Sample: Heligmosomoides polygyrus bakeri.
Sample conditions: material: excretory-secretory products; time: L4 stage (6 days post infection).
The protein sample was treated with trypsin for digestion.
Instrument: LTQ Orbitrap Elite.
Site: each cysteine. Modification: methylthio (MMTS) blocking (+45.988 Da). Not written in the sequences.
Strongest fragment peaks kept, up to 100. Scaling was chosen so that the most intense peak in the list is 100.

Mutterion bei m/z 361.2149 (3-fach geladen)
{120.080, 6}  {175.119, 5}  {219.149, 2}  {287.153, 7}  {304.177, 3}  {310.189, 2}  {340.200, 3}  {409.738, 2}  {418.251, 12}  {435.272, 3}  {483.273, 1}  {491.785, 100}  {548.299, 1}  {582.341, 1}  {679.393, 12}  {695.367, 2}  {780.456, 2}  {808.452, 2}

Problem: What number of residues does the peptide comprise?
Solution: 8 amino acid residues.

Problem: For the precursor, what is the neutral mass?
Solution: 1080.623 Da, i.e. (m/z − 1.00728) × 3.

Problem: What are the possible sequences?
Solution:
1. VFRPFFIR (99%)

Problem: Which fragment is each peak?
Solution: 120.080 (imm. F) | 175.119 (y1) | 219.149 (a2) | 304.177 (internal-FR) | 340.200 (y5(2+)) | 409.738 (y6-NH3(2+)) | 418.251 (y6(2+)) | 435.272 (y3) | 483.273 (b4-NH3) | 491.785 (y7(2+)) | 548.299 (internal-FRPF) | 582.341 (y4) | 679.393 (y5)

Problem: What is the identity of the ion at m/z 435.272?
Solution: The ion at m/z 435.272 is y3, corresponding to the last 3 residues (FIR), charge 1+.

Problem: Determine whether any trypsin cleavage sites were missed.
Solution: No, none.

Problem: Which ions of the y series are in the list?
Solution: y1, y3, y4, y5, y6 and y7.